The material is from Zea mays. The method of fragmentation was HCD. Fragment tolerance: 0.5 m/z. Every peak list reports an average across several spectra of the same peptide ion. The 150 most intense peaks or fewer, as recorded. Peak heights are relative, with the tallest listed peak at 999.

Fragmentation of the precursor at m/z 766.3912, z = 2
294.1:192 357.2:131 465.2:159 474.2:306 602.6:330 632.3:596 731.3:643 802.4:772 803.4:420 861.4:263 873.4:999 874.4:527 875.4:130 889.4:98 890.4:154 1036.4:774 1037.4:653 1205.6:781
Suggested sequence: LDVPAYAAVDENVR
Est. probability: 0.90
Mods: none | Chemical formula: C67H106N18O23 | Cleavages seen: 6 of 13
Fragment matches: 602.6 [y11 2+], 632.3 [y5], 731.3 [y6], 802.4 [y7], 803.4 [y7 iso1], 873.4 [y8], 874.4 [y8 iso1], 1036.4 [y9]